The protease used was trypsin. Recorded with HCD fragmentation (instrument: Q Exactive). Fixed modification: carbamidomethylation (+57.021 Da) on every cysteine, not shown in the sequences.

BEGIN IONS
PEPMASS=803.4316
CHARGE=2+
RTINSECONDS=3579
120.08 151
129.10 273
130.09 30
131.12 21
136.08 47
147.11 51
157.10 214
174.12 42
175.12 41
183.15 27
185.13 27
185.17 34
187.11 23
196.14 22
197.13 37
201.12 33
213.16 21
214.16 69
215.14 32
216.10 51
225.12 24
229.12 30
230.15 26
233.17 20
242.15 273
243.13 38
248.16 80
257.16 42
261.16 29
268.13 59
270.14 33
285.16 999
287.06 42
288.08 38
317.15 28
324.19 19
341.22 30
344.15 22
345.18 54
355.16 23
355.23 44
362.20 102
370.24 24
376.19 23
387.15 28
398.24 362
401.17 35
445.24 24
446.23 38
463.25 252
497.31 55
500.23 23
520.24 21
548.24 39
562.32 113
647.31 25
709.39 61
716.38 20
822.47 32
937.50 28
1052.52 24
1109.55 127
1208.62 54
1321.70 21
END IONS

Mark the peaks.
| m/z | ion |
|---|---|
| 120.08 | immonium F |
| 129.10 | a1+ |
| 130.09 | y1-NH3+ |
| 147.11 | y1+ |
| 157.10 | b1+ |
| 185.17 | LV-CO internal |
| 201.12 | VT internal |
| 213.16 | LV internal |
| 214.16 | QL-CO internal |
| 216.10 | TN internal |
| 229.12 | DL internal |
| 230.15 | y2-H2O+ |
| 233.17 | LF-CO internal |
| 242.15 | QL internal |
| 248.16 | y2+ |
| 257.16 | a2+ |
| 261.16 | LF internal |
| 268.13 | b2-NH3+ |
| 285.16 | b2+ |
| 288.08 | GDD internal |
| 317.15 | TNT internal |
| 341.22 | QLV internal |
| 344.15 | DDL internal |
| 345.18 | y3-NH3+ |
| 362.20 | y3+ |
| 370.24 | a3+ |
| 376.19 | DLF internal |
| 387.15 | VGDD internal |
| 398.24 | b3+ |
| 401.17 | GDDL internal |
| 445.24 | y4-H2O+ |
| 446.23 | y4-NH3+ |
| 463.25 | y4+ |
| 497.31 | b4+ |
| 562.32 | y5+ |
| 709.39 | y6+ |
| 716.38 | y13-H2O++ |
| 822.47 | y7+ |
| 937.50 | y8+ |
| 1052.52 | y9+ |
| 1109.55 | y10+ |
| 1208.62 | y11+ |
| 1321.70 | y12+ |

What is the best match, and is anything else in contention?
[Carbamyl]-IQLVGDDLFVTNTK (0.90)

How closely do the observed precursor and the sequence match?
We calculate m/z 803.4278, so the error is +4.8 ppm.

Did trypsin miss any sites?
Count: 0.